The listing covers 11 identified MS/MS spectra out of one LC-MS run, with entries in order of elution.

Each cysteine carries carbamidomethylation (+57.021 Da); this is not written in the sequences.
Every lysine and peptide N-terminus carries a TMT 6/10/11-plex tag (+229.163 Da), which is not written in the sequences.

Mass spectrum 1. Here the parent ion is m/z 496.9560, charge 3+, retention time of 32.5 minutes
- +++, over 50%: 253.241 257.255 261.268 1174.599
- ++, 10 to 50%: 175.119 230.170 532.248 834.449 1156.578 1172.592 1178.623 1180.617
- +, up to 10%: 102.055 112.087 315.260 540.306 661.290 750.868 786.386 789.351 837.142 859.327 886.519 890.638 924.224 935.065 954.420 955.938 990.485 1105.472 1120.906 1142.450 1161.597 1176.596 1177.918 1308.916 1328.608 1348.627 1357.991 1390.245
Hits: {"IKQENNER": "90%"}
Annotated peaks:
  175.12 y1
  532.25 y4
  661.29 y5
  789.35 y6
  315.26 a1
  102.06 imm. E
  112.09 imm. R-NH3
  230.17 cleaved tag

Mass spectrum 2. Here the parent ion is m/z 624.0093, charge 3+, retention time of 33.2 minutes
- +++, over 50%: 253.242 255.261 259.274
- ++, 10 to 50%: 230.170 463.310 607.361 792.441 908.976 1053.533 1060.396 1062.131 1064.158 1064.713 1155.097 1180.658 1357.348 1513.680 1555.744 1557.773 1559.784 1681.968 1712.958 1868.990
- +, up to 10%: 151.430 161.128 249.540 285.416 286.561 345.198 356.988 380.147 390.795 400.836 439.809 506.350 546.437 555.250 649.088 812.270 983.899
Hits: {"DKDSSSGQGSSK": "90%"}
Annotated peaks:
  463.31 y2
  607.36 y4
  792.44 y6
  1053.53 y9
  345.20 b1
  230.17 cleaved tag

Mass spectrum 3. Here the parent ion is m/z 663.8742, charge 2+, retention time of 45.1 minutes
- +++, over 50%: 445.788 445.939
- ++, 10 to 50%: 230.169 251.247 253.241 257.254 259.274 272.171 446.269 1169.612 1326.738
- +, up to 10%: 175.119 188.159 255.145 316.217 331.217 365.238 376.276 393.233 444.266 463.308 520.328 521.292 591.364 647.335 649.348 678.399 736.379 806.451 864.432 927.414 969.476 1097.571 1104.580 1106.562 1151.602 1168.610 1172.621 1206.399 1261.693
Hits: {"YQQSAGSK": "90%"}
Annotated peaks:
  376.28 y1
  463.31 y2
  520.33 y3
  591.36 y4
  678.40 y5
  806.45 y6
  393.23 b1
  521.29 b2
  649.35 b3
  736.38 b4
  864.43 b6
  365.24 a1
  1326.74 parent
  230.17 cleaved tag

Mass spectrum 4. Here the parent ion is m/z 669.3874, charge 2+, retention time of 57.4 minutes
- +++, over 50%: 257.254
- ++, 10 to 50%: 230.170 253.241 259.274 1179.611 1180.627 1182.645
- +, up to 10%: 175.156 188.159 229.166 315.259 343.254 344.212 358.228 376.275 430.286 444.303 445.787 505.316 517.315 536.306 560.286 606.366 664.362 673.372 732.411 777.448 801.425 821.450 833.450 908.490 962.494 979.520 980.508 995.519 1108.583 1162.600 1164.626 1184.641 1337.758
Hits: {"LSSSQTEK": "90%"}
Annotated peaks:
  376.28 y1
  505.32 y2
  606.37 y3
  821.45 y5
  908.49 y6
  995.52 y7
  343.25 b1
  430.29 b2
  517.32 b3
  732.41 b5
  833.45 b6
  962.49 b7
  315.26 a1
  1337.76 parent
  230.17 cleaved tag

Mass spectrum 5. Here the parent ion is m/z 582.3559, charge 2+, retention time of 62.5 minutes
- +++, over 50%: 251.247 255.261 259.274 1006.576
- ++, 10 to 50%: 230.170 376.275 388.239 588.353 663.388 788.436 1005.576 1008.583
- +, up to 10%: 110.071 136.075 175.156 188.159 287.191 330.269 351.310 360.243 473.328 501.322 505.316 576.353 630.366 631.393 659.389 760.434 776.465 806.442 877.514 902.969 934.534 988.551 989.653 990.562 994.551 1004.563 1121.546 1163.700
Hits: {"GTLSAEK": "99%"}
Annotated peaks:
  376.28 y1
  505.32 y2
  576.35 y3
  663.39 y4
  776.47 y5
  877.51 y6
  287.19 b1
  388.24 b2
  501.32 b3
  588.35 b4
  659.39 b5
  788.44 b6
  360.24 a2
  473.33 a3
  631.39 a5
  760.43 a6
  1163.70 parent
  230.17 cleaved tag

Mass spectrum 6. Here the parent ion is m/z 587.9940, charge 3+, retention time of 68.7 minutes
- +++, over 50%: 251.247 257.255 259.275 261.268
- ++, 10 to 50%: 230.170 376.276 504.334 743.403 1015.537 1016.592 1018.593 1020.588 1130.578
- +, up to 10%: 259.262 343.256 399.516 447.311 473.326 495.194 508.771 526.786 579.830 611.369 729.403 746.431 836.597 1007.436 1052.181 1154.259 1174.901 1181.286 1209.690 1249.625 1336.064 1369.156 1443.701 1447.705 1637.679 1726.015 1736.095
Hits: {"LRECLDNQQK": "90%"}
Annotated peaks:
  376.28 y1
  504.33 y2
  746.43 y4
  343.26 b1
  508.77 b6^2+
  1130.58 b7
  729.40 y4-NH3
  611.37 b3-NH3
  230.17 cleaved tag

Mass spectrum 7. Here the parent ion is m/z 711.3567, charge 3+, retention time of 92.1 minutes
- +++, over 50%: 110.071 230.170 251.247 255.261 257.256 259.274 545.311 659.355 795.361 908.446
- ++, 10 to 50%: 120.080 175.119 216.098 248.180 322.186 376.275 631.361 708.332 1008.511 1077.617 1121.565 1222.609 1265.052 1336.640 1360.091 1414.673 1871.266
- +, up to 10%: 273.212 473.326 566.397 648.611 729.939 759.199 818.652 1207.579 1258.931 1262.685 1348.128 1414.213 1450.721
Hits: {"SIDNHNTNVISQEEFR": "99%"}
Annotated peaks:
  175.12 y1
  322.19 y2
  708.33 y5
  795.36 y6
  908.45 y7
  1121.57 y9
  1222.61 y10
  1336.64 y11
  545.31 b3
  659.36 b4
  1207.58 b9-NH3
  631.36 a4
  216.10 int NT
  110.07 imm. H
  120.08 imm. F
  230.17 cleaved tag

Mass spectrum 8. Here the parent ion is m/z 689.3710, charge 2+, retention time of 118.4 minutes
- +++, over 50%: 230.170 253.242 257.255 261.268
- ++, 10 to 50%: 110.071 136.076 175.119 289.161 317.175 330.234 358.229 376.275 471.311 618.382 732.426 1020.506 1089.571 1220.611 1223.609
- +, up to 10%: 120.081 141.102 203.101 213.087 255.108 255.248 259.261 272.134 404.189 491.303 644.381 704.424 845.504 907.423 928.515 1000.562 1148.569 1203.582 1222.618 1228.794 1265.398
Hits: {"QLFNIEDNR": "99%"}
Annotated peaks:
  175.12 y1
  289.16 y2
  404.19 y3
  907.42 y7
  1020.51 y8
  358.23 b1
  471.31 b2
  618.38 b3
  732.43 b4
  845.50 b5
  1089.57 b7
  272.13 y2-NH3
  330.23 a1
  704.42 a4
  120.08 imm. F
  230.17 cleaved tag

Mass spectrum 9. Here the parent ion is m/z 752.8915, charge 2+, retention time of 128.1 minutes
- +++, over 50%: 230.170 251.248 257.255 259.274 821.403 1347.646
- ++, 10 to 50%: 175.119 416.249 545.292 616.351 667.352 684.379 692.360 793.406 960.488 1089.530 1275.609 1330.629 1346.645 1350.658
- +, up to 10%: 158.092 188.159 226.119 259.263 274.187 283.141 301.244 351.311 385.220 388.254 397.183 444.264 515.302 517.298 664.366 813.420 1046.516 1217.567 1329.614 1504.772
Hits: {"WEFEPQGNIR": "99%"}
Annotated peaks:
  175.12 y1
  684.38 y6
  813.42 y7
  960.49 y8
  1089.53 y9
  416.25 b1
  545.29 b2
  692.36 b3
  821.40 b4
  1046.52 b6
  1217.57 b8
  158.09 y1-NH3
  385.22 y3-NH3
  667.35 y6-NH3
  388.25 a1
  517.30 a2
  664.37 a3
  793.41 a4
  1504.77 parent
  283.14 int PQG
  397.18 int PQGN
  230.17 cleaved tag

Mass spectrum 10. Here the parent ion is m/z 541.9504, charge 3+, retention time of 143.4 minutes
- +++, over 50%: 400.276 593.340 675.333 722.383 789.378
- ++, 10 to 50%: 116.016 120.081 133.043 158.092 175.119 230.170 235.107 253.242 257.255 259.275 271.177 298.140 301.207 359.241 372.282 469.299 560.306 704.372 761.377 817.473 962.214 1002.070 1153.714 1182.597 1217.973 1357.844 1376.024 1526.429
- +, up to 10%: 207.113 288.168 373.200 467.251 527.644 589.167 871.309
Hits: {"AVCDNLESFALR": "99%"}
Annotated peaks:
  175.12 y1
  359.24 y3
  593.34 y5
  722.38 y6
  301.21 b1
  400.28 b2
  560.31 b3
  675.33 b4
  789.38 b5
  158.09 y1-NH3
  271.18 y2-NH3
  288.17 y5-H2O^2+
  704.37 y6-H2O
  372.28 a2
  761.38 a5
  207.11 int SF-CO
  235.11 int SF
  120.08 imm. F
  133.04 imm. C(cam)
  230.17 cleaved tag

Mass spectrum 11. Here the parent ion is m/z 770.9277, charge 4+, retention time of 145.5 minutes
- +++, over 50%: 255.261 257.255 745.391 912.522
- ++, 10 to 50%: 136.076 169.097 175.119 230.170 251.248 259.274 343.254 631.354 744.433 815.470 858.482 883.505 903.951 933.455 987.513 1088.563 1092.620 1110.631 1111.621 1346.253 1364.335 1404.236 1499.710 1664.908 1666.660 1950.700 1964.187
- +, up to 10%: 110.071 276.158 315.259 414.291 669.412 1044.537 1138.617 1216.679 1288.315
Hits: {"IASEDIETPKVDVDPTPALTVQQR": "99%"}
Annotated peaks:
  175.12 y1
  631.35 y5
  744.43 y6
  815.47 y7
  912.52 y8
  1110.63 y10
  343.25 b1
  414.29 b2
  745.39 b5
  858.48 b6
  987.51 b7
  1088.56 b8
  1092.62 y10-H2O
  1216.68 b19-H2O^2+
  315.26 a1
  169.10 int PA
  669.41 int PKVD
  883.51 int PKVDVD
  230.17 cleaved tag

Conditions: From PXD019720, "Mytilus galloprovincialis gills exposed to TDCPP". Sample species: Mytilus galloprovincialis. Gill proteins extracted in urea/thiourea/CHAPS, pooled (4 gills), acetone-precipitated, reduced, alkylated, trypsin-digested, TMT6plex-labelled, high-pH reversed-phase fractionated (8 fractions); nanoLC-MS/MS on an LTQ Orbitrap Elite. Sample conditions: run type: fraction series; material: gills; mixed conditions: control, solvent control (acetone) and TDCPP 10 µg/L at 7 and 28 days; extract: high pH reversed-phase peptide fraction; fraction: fraction 4. Peptides were generated by digestion with trypsin. Analysis was carried out on LTQ Orbitrap Elite.